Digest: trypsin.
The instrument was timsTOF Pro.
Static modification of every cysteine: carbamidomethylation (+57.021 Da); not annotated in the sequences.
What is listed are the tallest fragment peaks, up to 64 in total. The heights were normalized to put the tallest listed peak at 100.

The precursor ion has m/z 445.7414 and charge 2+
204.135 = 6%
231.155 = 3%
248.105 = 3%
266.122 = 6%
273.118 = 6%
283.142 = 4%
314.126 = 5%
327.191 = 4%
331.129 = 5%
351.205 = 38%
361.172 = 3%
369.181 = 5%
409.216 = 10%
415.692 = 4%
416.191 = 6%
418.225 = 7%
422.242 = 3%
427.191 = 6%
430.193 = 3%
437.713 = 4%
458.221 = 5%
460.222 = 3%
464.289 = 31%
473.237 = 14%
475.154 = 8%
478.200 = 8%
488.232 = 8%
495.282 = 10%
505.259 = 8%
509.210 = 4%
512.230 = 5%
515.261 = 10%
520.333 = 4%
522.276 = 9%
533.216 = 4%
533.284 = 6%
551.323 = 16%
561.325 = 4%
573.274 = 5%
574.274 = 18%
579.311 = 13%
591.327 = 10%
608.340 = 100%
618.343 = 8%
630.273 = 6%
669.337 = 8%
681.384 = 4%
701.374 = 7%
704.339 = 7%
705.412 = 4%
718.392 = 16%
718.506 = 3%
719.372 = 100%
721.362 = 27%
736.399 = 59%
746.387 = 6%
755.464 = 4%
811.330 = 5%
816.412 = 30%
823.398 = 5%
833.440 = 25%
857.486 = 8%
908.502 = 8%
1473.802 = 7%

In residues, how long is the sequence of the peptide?
Residues: 9.

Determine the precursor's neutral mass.
889.468 Da, which is the difference m/z − 1.00728 multiplied by 2.

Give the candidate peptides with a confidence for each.
GPQGSLFGK
Confidence: 0.99

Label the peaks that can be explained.
m/z 204.135: y2
m/z 273.118: internal QGS
m/z 283.142: b3
m/z 351.205: y3
m/z 427.191: b5
m/z 464.289: y4
m/z 522.276: b6-H2O
m/z 551.323: y5
m/z 608.340: y6
m/z 669.337: b7-H2O
m/z 718.392: y7-H2O
m/z 719.372: y7-NH3
m/z 736.399: y7
m/z 816.412: y8-NH3
m/z 833.440: y8

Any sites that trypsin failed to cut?
No, none.